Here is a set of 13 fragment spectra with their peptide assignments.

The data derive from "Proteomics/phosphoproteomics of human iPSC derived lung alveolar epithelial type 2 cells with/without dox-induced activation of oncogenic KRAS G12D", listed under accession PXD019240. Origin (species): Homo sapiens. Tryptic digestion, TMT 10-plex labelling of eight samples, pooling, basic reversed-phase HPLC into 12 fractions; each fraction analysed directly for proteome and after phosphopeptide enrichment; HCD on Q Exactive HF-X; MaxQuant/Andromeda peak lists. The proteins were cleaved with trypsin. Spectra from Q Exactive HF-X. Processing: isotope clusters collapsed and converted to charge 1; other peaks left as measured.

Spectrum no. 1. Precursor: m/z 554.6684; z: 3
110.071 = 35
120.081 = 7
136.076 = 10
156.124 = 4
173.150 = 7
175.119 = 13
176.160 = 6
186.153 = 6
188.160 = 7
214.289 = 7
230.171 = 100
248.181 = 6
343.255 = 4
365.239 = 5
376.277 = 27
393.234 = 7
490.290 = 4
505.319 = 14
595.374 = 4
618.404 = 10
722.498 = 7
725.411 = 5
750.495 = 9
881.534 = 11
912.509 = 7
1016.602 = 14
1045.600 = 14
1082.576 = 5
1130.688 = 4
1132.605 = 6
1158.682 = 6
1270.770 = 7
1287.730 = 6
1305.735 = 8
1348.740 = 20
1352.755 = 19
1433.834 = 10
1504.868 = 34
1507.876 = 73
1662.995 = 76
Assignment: (tmt)-YK(tmt)MYLEK(tmt)
Posterior probability: 99%
Lower-ranked matches: nothing close
Bonds covered: 6 of 6; Protein match: Protein Hook homolog 1 (HOOK1, Q9UJC3); Location: 606-612
Peak identities: imm. Y 136.08; tag ion 230.17; a1 365.24; y1 376.28; b1 393.23; y2 505.32; y3 618.40; a2 722.50; b2 750.50; b3 881.53; y5 912.51

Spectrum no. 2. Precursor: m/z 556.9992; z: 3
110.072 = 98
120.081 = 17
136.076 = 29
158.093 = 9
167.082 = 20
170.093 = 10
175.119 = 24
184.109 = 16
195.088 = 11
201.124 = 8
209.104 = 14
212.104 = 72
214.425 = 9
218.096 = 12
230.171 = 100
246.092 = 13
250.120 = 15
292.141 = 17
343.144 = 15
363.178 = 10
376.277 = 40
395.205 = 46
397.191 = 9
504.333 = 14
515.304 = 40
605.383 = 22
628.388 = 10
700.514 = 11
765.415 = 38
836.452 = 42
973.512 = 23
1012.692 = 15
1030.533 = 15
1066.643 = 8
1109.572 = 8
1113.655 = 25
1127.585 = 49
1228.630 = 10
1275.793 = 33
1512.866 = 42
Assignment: (tmt)-LK(tmt)LAQFDYGR
Posterior probability: 90%
Lower-ranked matches: nothing close
Bonds covered: 4 of 9
Peak identities: imm. F 120.08; imm. Y 136.08; y1-NH3 158.09; y1 175.12; tag ion 230.17; y3 395.21; b2 700.51; b5 1012.69

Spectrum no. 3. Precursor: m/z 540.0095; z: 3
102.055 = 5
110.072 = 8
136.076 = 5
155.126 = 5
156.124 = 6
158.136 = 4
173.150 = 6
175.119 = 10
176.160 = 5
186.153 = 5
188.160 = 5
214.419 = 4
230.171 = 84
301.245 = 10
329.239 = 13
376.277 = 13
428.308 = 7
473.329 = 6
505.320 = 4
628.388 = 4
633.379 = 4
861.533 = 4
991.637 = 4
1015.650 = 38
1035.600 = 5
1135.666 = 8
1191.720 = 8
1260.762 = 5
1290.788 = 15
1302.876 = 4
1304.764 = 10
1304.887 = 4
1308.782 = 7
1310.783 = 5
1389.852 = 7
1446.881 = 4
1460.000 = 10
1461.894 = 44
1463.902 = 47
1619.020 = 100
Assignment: (tmt)-VVAEK(tmt)QEK(tmt)
Posterior probability: 90%
Lower-ranked matches: nothing close
Bonds covered: 6 of 7; Protein match: Putative RNA-binding protein Luc7-like 2 (LUC7L2, Q9Y383); Location: 231-238
Peak identities: imm. E 102.06; tag ion 230.17; a1 301.25; b1 329.24; y1 376.28; b2 428.31; y2 505.32; b4 628.39; y3 633.38

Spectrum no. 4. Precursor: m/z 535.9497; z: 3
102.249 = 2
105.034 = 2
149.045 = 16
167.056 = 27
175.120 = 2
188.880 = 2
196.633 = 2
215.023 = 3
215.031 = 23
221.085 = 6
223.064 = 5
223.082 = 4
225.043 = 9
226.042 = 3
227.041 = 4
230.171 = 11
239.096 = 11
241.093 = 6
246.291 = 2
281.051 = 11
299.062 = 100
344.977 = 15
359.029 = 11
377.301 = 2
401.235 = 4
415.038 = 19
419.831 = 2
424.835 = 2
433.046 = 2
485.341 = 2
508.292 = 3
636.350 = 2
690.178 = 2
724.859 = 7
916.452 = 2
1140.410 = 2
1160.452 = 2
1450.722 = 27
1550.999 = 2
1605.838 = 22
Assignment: (tmt)-GGGPC(cam)K(tmt)QQC(cam)R
Posterior probability: 90%
Lower-ranked matches: nothing close
Bonds covered: 4 of 9; Protein match: Fibulin-1 (FBLN1, P23142); Location: 182-191
Peak identities: y1 175.12; tag ion 230.17; b3 401.24; b6(2+) 508.29; b8(2+) 636.35; p 1605.84

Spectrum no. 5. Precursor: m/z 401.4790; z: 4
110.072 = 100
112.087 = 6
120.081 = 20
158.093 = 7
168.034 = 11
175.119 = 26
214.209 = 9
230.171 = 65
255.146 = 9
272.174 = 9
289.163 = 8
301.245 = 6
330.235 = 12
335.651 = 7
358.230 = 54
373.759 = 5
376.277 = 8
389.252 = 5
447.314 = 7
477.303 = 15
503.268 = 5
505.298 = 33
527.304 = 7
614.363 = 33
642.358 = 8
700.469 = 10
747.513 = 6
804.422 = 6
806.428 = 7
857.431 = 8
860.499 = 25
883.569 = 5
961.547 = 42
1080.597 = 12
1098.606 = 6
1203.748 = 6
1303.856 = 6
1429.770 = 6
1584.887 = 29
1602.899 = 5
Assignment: (tmt)-QFHTC(cam)AK(tmt)PR
Posterior probability: 99%
Lower-ranked matches: nothing close
Bonds covered: 7 of 8; Protein match: DNA topoisomerase 3-alpha (TOP3A, Q13472); Location: 918-926
Peak identities: imm. H 110.07; imm. R-NH3 112.09; imm. F 120.08; y1-NH3 158.09; y1 175.12; tag ion 230.17; y2-NH3 255.15; y2 272.17; a1 330.24; b1 358.23; a2 477.30; b2 505.30; a3 614.36; b3 642.36; y4 700.47; y5 860.50; y6 961.55; y7-H2O 1080.60; y7 1098.61; p 1602.90

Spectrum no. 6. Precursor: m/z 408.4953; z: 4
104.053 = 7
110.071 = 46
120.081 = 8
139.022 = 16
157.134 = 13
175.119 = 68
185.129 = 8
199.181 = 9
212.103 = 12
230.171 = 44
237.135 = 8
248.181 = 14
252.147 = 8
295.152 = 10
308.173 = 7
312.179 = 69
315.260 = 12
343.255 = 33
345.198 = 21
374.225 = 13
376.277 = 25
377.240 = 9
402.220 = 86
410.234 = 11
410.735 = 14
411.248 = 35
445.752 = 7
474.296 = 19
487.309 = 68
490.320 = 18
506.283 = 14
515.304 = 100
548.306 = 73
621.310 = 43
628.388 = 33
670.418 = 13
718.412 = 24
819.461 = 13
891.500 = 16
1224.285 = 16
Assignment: (tmt)-DGILLATGLHVHR
Posterior probability: 99%
Lower-ranked matches: nothing close
Bonds covered: 11 of 12
Peak identities: imm. H 110.07; int LA-CO 157.13; y1 175.12; int LA 185.13; tag ion 230.17; int HV 237.14; y2-NH3 295.15; int GLH 308.17; y2 312.18; b1 345.20; a2 374.23; b2 402.22; y7(2+) 410.23; y3 411.25; y8(2+) 445.75; a3 487.31; b3 515.30; y4 548.31; b4 628.39; y6 718.41; y7 819.46

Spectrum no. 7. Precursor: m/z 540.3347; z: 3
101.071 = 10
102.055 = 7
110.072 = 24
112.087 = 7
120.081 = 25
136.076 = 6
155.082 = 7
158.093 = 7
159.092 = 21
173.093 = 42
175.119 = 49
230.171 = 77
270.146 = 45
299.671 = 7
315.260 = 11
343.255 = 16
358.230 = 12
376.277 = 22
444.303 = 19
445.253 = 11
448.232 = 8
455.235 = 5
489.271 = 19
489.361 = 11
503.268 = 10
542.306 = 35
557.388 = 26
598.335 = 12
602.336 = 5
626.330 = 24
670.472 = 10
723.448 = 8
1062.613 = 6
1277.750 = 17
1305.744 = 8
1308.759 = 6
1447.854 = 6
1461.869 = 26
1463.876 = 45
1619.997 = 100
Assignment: (tmt)-ITLLQSSK(tmt)DR
Posterior probability: 99%
Lower-ranked matches: nothing close
Bonds covered: 5 of 9; Protein match: CBP80/20-dependent translation initiation factor (CTIF, O43310); Location: 340-349
Peak identities: imm. Q 101.07; imm. R-NH3 112.09; y1-NH3 158.09; y1 175.12; tag ion 230.17; a1 315.26; b1 343.26; b2 444.30; b3 557.39; b4 670.47; y7 1062.61

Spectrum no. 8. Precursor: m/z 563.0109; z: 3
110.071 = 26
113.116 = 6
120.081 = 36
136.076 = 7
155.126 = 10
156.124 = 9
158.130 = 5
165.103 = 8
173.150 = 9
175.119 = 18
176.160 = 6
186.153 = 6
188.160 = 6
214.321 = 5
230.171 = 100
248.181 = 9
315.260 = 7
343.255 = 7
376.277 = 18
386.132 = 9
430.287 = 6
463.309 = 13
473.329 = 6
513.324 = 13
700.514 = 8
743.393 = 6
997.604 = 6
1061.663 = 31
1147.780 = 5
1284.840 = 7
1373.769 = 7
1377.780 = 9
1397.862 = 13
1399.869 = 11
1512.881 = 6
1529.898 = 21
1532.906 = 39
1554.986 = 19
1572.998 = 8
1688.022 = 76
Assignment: (tmt)-IK(tmt)MLK(tmt)HDD
Posterior probability: 90%
Lower-ranked matches: nothing close
Bonds covered: 4 of 7; Protein match: ATPase inhibitor, mitochondrial (ATP5IF1, Q9UII2); Location: 99-106
Peak identities: imm. H 110.07; tag ion 230.17; a1 315.26; b1 343.26; y3 386.13; b2 700.51; y4 743.39

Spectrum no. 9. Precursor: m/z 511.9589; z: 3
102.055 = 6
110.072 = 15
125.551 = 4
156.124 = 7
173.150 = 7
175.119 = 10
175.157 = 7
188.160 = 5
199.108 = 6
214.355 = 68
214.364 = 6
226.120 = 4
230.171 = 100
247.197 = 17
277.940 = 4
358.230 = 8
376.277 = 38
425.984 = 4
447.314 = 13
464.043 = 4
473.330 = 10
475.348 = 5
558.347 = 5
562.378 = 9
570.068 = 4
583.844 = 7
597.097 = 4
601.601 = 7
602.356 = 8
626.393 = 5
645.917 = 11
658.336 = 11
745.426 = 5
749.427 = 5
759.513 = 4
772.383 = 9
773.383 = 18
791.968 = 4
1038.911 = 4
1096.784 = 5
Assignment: (tmt)-QGQDNLSSVK(tmt)
Posterior probability: 99%
Lower-ranked matches: nothing close
Bonds covered: 6 of 9; Protein match: Endoplasmic reticulum resident protein 29 (ERP29, P30040); Location: 183-192
Peak identities: tag ion 230.17; b1 358.23; y1 376.28; y2 475.35; y3 562.38; b4 658.34; b5 772.38

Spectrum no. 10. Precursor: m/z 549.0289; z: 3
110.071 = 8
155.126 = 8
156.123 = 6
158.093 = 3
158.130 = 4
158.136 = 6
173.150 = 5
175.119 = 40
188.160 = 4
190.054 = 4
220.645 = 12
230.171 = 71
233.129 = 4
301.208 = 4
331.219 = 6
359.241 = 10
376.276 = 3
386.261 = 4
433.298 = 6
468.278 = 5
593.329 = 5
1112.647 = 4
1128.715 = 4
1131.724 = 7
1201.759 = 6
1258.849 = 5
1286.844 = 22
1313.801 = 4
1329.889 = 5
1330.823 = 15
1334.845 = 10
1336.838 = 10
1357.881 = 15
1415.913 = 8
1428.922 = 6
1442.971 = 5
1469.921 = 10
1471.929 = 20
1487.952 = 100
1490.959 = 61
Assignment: (tmt)-AK(tmt)AK(tmt)AEAIR
Posterior probability: 98%
Lower-ranked matches: nothing close
Bonds covered: 4 of 8; Protein match: Stomatin-like protein 2, mitochondrial (STOML2, Q9UJZ1); Location: 251-259
Peak identities: y1-NH3 158.09; y1 175.12; tag ion 230.17; b1 301.21; y3 359.24; a6 1258.85; b6 1286.84; a7 1329.89; b7 1357.88

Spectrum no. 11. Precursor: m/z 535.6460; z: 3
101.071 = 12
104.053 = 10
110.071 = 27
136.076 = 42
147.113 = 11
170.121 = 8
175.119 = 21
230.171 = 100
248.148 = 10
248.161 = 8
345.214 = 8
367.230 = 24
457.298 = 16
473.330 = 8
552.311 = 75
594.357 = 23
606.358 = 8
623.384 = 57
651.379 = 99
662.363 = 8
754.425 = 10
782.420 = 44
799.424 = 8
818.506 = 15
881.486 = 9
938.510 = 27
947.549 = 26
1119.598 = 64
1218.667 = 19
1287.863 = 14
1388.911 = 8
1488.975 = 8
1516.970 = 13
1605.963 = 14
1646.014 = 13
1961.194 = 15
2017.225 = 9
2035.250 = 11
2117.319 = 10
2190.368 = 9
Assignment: (tmt)-VQHVIHYQVPR
Posterior probability: 99%
Lower-ranked matches: nothing close
Bonds covered: 5 of 10; Protein match: ATP-dependent RNA helicase DDX24 (DDX24, Q9GZR7); Location: 656-666
Peak identities: imm. Q 101.07; imm. H 110.07; imm. Y 136.08; y1 175.12; tag ion 230.17; b2 457.30; b3 594.36; y5 662.36; y6 799.42

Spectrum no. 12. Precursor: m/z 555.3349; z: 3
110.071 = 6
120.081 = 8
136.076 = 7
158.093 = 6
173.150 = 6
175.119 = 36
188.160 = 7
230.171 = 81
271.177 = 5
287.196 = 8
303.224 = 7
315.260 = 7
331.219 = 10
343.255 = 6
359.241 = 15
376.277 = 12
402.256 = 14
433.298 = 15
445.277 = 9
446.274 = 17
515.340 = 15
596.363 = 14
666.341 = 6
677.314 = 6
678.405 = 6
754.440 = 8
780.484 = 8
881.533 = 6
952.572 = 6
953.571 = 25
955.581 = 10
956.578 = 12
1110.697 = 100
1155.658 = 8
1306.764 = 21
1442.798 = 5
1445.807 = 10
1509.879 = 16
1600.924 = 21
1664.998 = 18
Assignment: (tmt)-IAK(tmt)QYQDAIR
Posterior probability: 90%
Lower-ranked matches: nothing close
Bonds covered: 3 of 9; Protein match: Coiled-coil and C2 domain-containing protein 1B (CC2D1B, Q5T0F9); Location: 417-426
Peak identities: imm. Y 136.08; y1-NH3 158.09; y1 175.12; tag ion 230.17; y2-NH3 271.18; a1 315.26; b1 343.26; y3 359.24

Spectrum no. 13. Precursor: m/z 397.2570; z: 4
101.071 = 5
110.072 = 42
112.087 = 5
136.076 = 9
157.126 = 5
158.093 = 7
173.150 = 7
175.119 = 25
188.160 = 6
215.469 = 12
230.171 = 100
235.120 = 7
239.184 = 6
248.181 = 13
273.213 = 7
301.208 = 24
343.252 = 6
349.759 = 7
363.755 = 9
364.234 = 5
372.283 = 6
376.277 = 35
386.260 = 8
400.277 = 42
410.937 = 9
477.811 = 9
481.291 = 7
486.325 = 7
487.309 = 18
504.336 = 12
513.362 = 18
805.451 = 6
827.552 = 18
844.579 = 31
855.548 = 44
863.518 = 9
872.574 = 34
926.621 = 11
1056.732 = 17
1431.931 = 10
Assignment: (tmt)-AVLIPHHK(tmt)GR
Posterior probability: 99%
Lower-ranked matches: nothing close
Bonds covered: 5 of 9; Protein match: SEC23-interacting protein (SEC23IP, Q9Y6Y8); Location: 843-852
Peak identities: imm. H 110.07; imm. R-NH3 112.09; y1-NH3 158.09; y1 175.12; tag ion 230.17; a1 273.21; b1 301.21; a2 372.28; b2 400.28; b3 513.36; y5 863.52